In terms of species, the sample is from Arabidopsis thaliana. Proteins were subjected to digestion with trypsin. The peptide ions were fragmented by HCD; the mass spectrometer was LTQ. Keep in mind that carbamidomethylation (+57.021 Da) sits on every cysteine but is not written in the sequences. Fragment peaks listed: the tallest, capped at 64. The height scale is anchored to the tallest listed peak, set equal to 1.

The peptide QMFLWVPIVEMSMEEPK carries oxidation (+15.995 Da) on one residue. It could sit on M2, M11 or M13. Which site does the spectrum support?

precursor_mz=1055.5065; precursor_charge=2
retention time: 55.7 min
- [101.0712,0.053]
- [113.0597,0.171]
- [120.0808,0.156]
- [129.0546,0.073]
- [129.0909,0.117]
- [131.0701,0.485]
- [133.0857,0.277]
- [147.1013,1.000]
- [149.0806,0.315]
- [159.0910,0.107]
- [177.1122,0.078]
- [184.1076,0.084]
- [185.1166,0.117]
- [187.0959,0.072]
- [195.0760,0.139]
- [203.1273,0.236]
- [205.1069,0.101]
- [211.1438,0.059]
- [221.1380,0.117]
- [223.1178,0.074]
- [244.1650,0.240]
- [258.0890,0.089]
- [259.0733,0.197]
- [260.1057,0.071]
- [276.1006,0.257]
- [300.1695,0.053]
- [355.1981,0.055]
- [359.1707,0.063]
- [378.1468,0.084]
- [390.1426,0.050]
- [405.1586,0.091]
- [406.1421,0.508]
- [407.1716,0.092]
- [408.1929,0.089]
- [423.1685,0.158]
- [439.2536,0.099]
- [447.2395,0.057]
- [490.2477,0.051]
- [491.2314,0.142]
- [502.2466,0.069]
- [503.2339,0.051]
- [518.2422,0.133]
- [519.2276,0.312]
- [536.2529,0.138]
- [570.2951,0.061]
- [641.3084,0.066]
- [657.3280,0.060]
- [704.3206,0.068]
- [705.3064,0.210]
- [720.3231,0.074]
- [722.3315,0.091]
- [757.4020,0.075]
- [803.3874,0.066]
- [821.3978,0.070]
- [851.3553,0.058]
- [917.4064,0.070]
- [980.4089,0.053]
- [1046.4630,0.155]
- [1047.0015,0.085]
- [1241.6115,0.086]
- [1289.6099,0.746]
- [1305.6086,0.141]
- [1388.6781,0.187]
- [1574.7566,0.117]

It is on M2, making the peptide QM[+15.9949]FLWVPIVEMSMEEPK. Evidence: b2 at 276.1006, y11 at 1289.6099 and y12 at 1388.6781. Fits M2. Does not fit M11. M2 accounts for b2 at 276.1006, y11 at 1289.6099 and y12 at 1388.6781, which M13 cannot do.

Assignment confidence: firm, 99%
Ion assignments: 101.0712 is a1, 120.0808 is imm(F), 159.0910 is imm(W), 211.1438 is internal-PI, 244.1650 is y2, 258.0890 is b2-H2O, 259.0733 is b2-NH3, 276.1006 is b2, 300.1695 is internal-LW, 355.1981 is y3-H2O, 359.1707 is b3-CH4SO, 405.1586 is b3-H2O, 406.1421 is b3-NH3, 408.1929 is internal-M[+15.9949]FL, 423.1685 is b3, 439.2536 is internal-PIVE, 447.2395 is internal-FLW, 502.2466 is y4, 518.2422 is b4-H2O, 519.2276 is b4-NH3, 536.2529 is b4, 570.2951 is internal-PIVEM, 657.3280 is internal-PIVEMS, 704.3206 is b5-H2O, 705.3064 is b5-NH3, 720.3231 is y6, 722.3315 is b5, 757.4020 is b6-CH4SO, 803.3874 is b6-H2O, 821.3978 is b6, 851.3553 is y7, 980.4089 is y8, 1289.6099 is y11, 1388.6781 is y12, 1574.7566 is y13